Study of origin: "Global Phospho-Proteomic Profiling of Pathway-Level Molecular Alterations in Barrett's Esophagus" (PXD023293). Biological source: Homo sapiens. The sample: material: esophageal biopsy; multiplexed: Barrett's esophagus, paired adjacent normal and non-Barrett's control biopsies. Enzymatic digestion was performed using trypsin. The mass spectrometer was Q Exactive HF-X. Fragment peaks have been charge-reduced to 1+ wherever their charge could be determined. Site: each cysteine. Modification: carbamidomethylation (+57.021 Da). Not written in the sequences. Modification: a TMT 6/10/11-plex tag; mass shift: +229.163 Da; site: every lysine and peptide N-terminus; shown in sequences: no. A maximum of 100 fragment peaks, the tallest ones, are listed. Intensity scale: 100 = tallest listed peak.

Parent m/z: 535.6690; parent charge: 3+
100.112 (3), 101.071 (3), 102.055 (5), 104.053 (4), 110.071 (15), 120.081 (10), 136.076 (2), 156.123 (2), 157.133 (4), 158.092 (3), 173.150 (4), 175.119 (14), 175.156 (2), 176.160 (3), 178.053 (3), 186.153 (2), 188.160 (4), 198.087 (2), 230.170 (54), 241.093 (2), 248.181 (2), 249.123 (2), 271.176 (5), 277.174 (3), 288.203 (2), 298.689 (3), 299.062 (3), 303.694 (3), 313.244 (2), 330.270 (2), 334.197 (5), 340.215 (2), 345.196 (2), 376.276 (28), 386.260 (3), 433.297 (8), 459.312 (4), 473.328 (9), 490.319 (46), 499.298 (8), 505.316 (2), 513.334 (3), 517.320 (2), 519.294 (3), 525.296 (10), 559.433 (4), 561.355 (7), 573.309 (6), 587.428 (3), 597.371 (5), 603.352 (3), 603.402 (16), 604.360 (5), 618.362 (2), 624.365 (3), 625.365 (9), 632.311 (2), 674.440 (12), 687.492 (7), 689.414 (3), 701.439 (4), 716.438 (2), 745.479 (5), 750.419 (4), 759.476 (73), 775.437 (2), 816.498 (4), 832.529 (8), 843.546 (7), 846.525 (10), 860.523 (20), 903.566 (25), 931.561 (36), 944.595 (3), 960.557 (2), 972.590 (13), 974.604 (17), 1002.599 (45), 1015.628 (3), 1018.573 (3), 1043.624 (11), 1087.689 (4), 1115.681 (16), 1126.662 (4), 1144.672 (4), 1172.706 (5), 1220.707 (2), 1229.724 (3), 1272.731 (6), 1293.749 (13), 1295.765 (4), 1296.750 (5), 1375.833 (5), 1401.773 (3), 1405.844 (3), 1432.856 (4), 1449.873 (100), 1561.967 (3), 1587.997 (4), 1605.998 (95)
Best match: KGDTAALGGK
Confidence: 99%
Close rivals: -
Monoisotopic mass: 1603.9866 Da; Share of listed intensity explained: 45%; Protein: Protein canopy homolog 3 (CNPY3, Q9BT09); Residues the ladder does not order: G2-D3
Labelled peaks:
- b3+, 759.48
- intact tag, 230.17
- y3+, 490.32
- b6+, 1002.60
- b5+, 931.56
- y1+, 376.28
- a5+, 903.57
- b4+, 860.52
- a6+, 974.60
- b7+, 1115.68
- y4+, 603.40
- y5+, 674.44
- y7+, 846.53
- a4+, 832.53
- y2+, 433.30
- b8+, 1172.71
- y6+, 745.48
- a7+, 1087.69
- a1+, 559.43
- b9+, 1229.72
- y9+, 1018.57
- b1+, 587.43